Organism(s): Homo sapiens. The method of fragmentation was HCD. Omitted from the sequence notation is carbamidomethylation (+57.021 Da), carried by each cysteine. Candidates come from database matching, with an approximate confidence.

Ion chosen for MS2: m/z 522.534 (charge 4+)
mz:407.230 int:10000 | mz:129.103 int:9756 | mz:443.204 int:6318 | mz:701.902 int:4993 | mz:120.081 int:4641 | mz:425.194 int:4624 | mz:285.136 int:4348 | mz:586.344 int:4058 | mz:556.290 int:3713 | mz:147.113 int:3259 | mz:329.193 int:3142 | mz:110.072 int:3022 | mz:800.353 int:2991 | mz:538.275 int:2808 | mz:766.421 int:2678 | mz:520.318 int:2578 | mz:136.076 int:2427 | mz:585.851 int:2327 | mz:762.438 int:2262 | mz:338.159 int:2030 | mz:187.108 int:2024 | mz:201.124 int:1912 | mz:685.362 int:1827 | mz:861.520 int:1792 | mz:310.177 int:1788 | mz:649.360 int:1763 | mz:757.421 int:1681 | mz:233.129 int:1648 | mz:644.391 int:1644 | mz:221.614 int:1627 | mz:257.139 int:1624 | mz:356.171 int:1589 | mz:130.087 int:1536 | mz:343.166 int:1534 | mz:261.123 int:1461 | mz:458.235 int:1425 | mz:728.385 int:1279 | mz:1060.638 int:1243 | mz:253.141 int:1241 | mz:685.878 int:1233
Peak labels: 147.113 -> y_1 | 310.177 -> y_2 | 407.230 -> y_3 | 520.318 -> y_4 | 649.360 -> y_5 | 762.438 -> y_6 | 861.520 -> y_7 | 1060.638 -> y_9 | 644.391 -> y_11++ | 701.902 -> y_12++ | 766.421 -> y_13++ | 285.136 -> b_2 | 356.171 -> b_3 | 443.204 -> b_4 | 556.290 -> b_5 | 343.166 -> b_6++ | 800.353 -> b_7 | 129.103 -> y_1-H2O | 130.087 -> y_1-NH3 | 585.851 -> y_10-H2O++ | 586.344 -> y_10-NH3++ | 757.421 -> y_13-H2O++ | 338.159 -> b_3-H2O | 425.194 -> b_4-H2O | 538.275 -> b_5-H2O | 257.139 -> a_2 | 201.124 -> int SL | 233.129 -> int PY-CO | 261.123 -> int PY | 110.072 -> imm(H) | 120.081 -> imm(F) | 136.076 -> imm(Y)
Candidates:
- HFASLEDVQAKVLEIPYK	near certain
Matched intensity: 88%
Protein: Serpin B3 (SERPINB3, P29508)
Organism: Homo sapiens